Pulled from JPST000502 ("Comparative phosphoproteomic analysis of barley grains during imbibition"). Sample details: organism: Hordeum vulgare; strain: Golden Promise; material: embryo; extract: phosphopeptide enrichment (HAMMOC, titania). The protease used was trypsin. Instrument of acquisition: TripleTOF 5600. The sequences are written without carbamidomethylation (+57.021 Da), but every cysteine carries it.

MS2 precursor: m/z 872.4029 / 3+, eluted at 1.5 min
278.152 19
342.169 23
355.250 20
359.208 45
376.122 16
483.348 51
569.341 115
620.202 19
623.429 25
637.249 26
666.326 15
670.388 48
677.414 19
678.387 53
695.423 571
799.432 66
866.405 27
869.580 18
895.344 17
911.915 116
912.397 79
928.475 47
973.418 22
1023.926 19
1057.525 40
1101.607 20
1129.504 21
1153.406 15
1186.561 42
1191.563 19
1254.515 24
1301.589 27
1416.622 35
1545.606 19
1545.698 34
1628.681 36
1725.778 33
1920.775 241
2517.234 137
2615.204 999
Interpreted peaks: y3 +PSR (359.208), y5 +PL (569.341), y6 +T (670.388), y7 +E (799.432), y8 +E (928.475), y9 +E (1057.525), y10 +E (1186.561), y11 +D (1301.589), y12 +D (1416.622), y16 (1920.775), b3 +RVV (355.250), b4 +K (483.348), b6 +PD (695.423), b16 2+ (973.418), b17 2+ +T (1023.926), y14-H3PO4 (1628.681), y16-H3PO4 2+ (911.915), b6-H2O (677.414), b6-NH3 (678.387), b10-H3PO4 (1101.607), b12-H3PO4 2+ (666.326), precursor-H2O 3+ (866.405), precursor (2615.204), internal-PPT(ph)ED (620.202)
Match: RVVKPDPPT(ph)EDDEEEETPLPSR - 0.99
Modifications: phosphorylation on T9; Molecular formula: C107H172N29O45P; Theoretical neutral mass: 2614.1800 Da; Mass error: +2.6 ppm; Explained intensity: 84%; Cleavages seen: 12 of 21; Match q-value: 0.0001; Neutral mass: 2614.187 Da; Stretches of unproven order: R1-V3, P5-D6, P7-E10, P18-L19, P20-R22